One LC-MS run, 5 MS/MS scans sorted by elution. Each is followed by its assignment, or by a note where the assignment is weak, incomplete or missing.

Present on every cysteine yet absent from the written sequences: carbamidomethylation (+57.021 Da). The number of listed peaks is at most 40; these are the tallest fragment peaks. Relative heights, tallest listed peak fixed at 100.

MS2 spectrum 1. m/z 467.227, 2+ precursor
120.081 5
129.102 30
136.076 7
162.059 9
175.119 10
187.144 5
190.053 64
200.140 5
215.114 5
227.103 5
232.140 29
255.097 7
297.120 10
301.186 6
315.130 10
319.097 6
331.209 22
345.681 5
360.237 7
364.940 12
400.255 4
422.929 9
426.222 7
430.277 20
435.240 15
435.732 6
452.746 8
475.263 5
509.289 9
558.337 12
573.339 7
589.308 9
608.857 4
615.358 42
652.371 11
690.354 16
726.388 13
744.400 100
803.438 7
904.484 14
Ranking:
- [+42.0106]-M[+15.9949]EGQVVGR (confident, 99%)
Peak annotations:
120.081 5 ?
129.102 30 ?
136.076 7 ?
162.059 9 a1+
175.119 10 y1+
187.144 5 ?
190.053 64 b1+
200.140 5 ?
215.114 5 y2-NH3+
227.103 5 ?
232.140 29 y2+
255.097 7 b2-CH4SO+
297.120 10 int(EGQ-H2O)
301.186 6 ?
315.130 10 int(EGQ)
319.097 6 b2+
331.209 22 y3+
345.681 5 ?
360.237 7 ?
364.940 12 ?
400.255 4 ?
422.929 9 ?
426.222 7 ?
430.277 20 y4+
435.240 15 ?
435.732 6 ?
452.746 8 ?
475.263 5 ?
509.289 9 ?
558.337 12 y5+
573.339 7 ?
589.308 9 ?
608.857 4 ?
615.358 42 y6+
652.371 11 ?
690.354 16 ?
726.388 13 y7-H2O+
744.400 100 y7+
803.438 7 ?
904.484 14 ?

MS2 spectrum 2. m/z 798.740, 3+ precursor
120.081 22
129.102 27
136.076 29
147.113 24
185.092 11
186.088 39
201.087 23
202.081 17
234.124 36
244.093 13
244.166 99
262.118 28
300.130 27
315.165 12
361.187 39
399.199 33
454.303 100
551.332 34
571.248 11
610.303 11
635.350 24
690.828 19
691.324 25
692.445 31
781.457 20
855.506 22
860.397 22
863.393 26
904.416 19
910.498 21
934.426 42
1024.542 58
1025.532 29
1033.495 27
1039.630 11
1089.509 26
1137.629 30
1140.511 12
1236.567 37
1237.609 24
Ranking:
- NANVQDAATNSAVLNENNVPLPK at M+1 (leaning, 80%)
- anything else (doubtful, 20%)
Peak annotations:
120.081 22 ?
129.102 27 y1-H2O+
136.076 29 ?
147.113 24 y1+
185.092 11 ?
186.088 39 b2+
201.087 23 ?
202.081 17 ?
234.124 36 ?
244.093 13 ?
244.166 99 y2+
262.118 28 ?
300.130 27 b3+
315.165 12 ?
361.187 39 ?
399.199 33 b4+
454.303 100 y4+
551.332 34 ?
571.248 11 ?
610.303 11 ?
635.350 24 ?
690.828 19 ?
691.324 25 ?
692.445 31 ?
781.457 20 y7+
855.506 22 ?
860.397 22 ?
863.393 26 ?
904.416 19 ?
910.498 21 y8+
934.426 42 ?
1024.542 58 y9+
1025.532 29 ?
1033.495 27 ?
1039.630 11 ?
1089.509 26 ?
1137.629 30 y10+
1140.511 12 ?
1236.567 37 ?
1237.609 24 ?

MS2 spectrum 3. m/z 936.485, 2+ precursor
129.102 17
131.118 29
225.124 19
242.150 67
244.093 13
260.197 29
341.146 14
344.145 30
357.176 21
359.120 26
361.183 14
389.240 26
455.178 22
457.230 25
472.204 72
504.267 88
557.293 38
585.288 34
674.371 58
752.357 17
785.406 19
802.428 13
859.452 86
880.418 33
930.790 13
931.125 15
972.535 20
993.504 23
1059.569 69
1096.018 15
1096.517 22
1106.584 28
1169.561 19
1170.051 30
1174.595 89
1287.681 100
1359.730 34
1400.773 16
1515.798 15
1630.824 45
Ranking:
- LQDDILDSLGQGIN[+0.9840]ELK (confident, 99%)
Peak annotations:
129.102 17 y1-H2O+
131.118 29 ?
225.124 19 b2-NH3+
242.150 67 b2+
244.093 13 int(QD)
260.197 29 y2+
341.146 14 ?
344.145 30 int(DDI)
357.176 21 b3+
359.120 26 int(QDD)
361.183 14 ?
389.240 26 y3+
455.178 22 b4-NH3+
457.230 25 int(DDIL)
472.204 72 b4+
504.267 88 y4+
557.293 38 a5+
585.288 34 b5+
674.371 58 y6+
752.357 17 ?
785.406 19 y7-NH3+
802.428 13 y7+
859.452 86 y8+
880.418 33 ?
930.790 13 ?
931.125 15 ?
972.535 20 y9+
993.504 23 ?
1059.569 69 y10+
1096.018 15 ?
1096.517 22 ?
1106.584 28 ?
1169.561 19 ?
1170.051 30 ?
1174.595 89 y11+
1287.681 100 y12+
1359.730 34 ?
1400.773 16 y13+
1515.798 15 y14+
1630.824 45 y15+

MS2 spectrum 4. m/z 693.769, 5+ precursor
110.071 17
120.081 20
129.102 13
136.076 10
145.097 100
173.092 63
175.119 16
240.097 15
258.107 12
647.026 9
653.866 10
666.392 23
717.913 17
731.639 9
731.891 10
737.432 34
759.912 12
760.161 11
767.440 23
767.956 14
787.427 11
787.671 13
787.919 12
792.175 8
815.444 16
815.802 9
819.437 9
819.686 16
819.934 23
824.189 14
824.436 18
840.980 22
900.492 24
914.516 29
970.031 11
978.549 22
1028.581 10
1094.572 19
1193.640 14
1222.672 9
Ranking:
- TAEQINEHVSGPFVQFFVKIVGHYASYIKR (fairly confident, 90%)
Peak annotations:
110.071 17 Imm-H
120.081 20 Imm-F
129.102 13 ?
136.076 10 Imm-Y
145.097 100 a2+
173.092 63 b2+
175.119 16 y1+
240.097 15 int(EQ-H2O)
258.107 12 int(EQ)
647.026 9 ?
653.866 10 y11++
666.392 23 y5+
717.913 17 y12++
731.639 9 ?
731.891 10 ?
737.432 34 y6+
759.912 12 ?
760.161 11 ?
767.440 23 y13++
767.956 14 ?
787.427 11 ?
787.671 13 ?
787.919 12 ?
792.175 8 ?
815.444 16 ?
815.802 9 ?
819.437 9 ?
819.686 16 ?
819.934 23 ?
824.189 14 ?
824.436 18 ?
840.980 22 y14++
900.492 24 y7+
914.516 29 y15++
970.031 11 y16-NH3++
978.549 22 y16++
1028.581 10 ?
1094.572 19 y9+
1193.640 14 y10+
1222.672 9 ?

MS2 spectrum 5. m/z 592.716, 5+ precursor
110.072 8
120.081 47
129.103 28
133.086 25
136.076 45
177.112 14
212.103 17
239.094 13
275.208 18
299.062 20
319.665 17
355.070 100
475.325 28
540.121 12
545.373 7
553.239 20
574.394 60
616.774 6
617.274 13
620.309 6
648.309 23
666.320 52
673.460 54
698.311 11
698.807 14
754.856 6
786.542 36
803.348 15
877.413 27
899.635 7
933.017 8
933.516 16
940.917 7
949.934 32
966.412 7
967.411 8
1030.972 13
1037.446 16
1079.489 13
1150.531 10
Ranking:
- AQEHSLPNFAGGQHFFEYLLVVSLKK (fairly confident, 90%)
Peak annotations:
110.072 8 Imm-H
120.081 47 Imm-F
129.103 28 y1-H2O+
133.086 25 ?
136.076 45 Imm-Y
177.112 14 ?
212.103 17 int(PN)
239.094 13 ?
275.208 18 y2+
299.062 20 ?
319.665 17 ?
355.070 100 ?
475.325 28 y4+
540.121 12 ?
545.373 7 ?
553.239 20 b5+
574.394 60 y5+
616.774 6 ?
617.274 13 ?
620.309 6 ?
648.309 23 b6-H2O+
666.320 52 b6+
673.460 54 y6+
698.311 11 ?
698.807 14 ?
754.856 6 ?
786.542 36 y7+
803.348 15 ?
877.413 27 b8+
899.635 7 y8+
933.017 8 y16++
933.516 16 y16++ 13C
940.917 7 b17-NH3++
949.934 32 ?
966.412 7 ?
967.411 8 ?
1030.972 13 b18++
1037.446 16 ?
1079.489 13 ?
1150.531 10 ?

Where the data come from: The sample is from Homo sapiens. The digestion used trypsin. Fragmentation type: HCD.